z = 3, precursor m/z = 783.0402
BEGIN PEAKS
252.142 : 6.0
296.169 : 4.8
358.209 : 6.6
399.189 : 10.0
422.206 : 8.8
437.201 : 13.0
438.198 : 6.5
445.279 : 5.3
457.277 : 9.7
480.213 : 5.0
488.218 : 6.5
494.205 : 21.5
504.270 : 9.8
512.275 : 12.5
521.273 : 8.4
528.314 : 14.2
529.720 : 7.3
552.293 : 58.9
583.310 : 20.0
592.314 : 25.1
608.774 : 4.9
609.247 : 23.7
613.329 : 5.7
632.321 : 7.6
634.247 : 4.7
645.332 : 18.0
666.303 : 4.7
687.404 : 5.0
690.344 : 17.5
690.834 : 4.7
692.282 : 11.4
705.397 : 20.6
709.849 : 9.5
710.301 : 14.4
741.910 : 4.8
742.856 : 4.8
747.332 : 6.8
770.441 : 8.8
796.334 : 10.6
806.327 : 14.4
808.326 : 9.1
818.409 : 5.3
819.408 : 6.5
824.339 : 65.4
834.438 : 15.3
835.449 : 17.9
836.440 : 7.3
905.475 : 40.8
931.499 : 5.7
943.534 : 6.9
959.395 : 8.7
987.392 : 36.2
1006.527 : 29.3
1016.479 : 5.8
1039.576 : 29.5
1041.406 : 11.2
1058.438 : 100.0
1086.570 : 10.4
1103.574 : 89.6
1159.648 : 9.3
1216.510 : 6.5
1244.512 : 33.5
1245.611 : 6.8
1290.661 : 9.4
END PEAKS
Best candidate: none found

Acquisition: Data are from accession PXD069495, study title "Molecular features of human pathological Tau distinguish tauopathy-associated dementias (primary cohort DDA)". Organism: Homo sapiens. Experimental condition: material: cerebral cortex; clinical group: chronic traumatic encephalopathy; extract: sarkosyl-insoluble fraction. enzyme=trypsin. The mass spectrometer was timsTOF Pro.